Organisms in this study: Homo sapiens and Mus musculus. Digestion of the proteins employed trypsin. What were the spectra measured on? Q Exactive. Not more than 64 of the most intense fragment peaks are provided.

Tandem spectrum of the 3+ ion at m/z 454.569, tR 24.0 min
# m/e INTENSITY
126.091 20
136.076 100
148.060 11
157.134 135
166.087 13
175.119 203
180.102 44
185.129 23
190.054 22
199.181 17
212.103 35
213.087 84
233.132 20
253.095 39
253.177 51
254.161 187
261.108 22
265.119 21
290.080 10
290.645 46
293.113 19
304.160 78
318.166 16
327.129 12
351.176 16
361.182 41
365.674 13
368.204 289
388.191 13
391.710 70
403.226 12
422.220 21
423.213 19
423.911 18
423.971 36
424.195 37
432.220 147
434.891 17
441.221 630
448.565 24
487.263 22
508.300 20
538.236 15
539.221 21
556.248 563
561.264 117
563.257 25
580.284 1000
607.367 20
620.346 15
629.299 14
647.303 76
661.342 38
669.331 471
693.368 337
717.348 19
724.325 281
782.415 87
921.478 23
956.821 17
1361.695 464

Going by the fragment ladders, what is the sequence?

The precursor has m/z 454.569 and charge 3+, which gives a neutral mass of 1360.685 Da.

y series, C-terminal end first, starting from the mass of water plus a proton (19.018):
y1 175.119: +156.101 = R
y2 304.160: +129.041 = E
y3 441.221: +137.061 = H
y4 556.248: +115.027 = D
y5 669.331: +113.083 = L/I
y6 782.415: +113.084 = L/I
Whole peptide (MH+) minus the last y ion: 579.28 = a gap (residues unknown)

In the b series, reading runs from the N-terminus and begins at a proton (1.007):
b2 254.161: +253.154 = a gap that may be P + R (this step gives no order)
b3 368.204: +114.043 = N
b5 580.284: +212.080 = a gap that may be D + P (this step gives no order)
b6 693.368: +113.084 = L/I
b8 921.478: +228.110 = a gap that may be D + L/I, or E + V, or M + P (this step gives no order)
Beyond the last b ion, up to the whole peptide (MH+, less water): 422.20 = a gap (residues unknown)

What the steps support is [253.154 Da]N[212.080 Da]LLDHER; they leave the rest open. I and L are not distinguished.

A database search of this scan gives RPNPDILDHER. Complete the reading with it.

253.154: RP, 253.154 by calculation
212.080: PD, 212.080 by calculation
Peptide mass: 1360.685 Da (calculated).

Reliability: 99%
Peak labels: {"y1": 175.119, "int(PN)": 212.103, "int(PD)": 213.087, "b4 2+": 233.132, "int(DH)": 253.095, "b2": 254.161, "b5 2+": 290.645, "y2": 304.160, "int(NPD)": 327.129, "b3-NH3": 351.176, "b3": 368.204, "y6 2+": 391.710, "y3-H2O": 423.213, "y3-NH3": 424.195, "y3": 441.221, "prec-H2O 3+": 448.565, "y4-H2O": 538.236, "y4-NH3": 539.221, "y4": 556.248, "b5-NH3": 563.257, "b5": 580.284, "y5": 669.331, "b6": 693.368, "y6": 782.415, "b8": 921.478, "prec": 1361.695}